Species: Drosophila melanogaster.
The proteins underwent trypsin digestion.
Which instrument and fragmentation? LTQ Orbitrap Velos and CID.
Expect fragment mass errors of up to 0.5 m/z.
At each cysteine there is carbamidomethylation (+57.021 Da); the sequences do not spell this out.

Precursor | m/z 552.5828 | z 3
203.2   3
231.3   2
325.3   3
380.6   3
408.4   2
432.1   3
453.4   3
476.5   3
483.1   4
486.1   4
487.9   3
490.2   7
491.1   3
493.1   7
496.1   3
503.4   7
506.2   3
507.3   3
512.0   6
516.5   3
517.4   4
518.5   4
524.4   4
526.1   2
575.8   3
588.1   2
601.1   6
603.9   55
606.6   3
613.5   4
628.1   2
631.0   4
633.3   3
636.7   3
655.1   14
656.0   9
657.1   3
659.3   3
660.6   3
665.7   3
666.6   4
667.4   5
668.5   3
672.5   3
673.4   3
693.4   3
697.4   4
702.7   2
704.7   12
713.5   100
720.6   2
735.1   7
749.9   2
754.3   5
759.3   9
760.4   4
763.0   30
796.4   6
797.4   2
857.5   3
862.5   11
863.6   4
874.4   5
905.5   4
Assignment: MVDCYLNTFNNHK
Certainty: 0.99
Formula: C71H106N20O22S2 | Monoisotopic mass: 1654.7232 Da | Intensity explained: 34% | Bonds covered: 5 of 12 | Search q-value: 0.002 | Measured neutral mass: 1654.727 Da
Interpreted peaks: 659.3 (y5+), 874.4 (y7+), 713.5 (y11++), 763.0 (y12++), 506.2 (b4+), 704.7 (y11-H2O++ or y11-NH3++)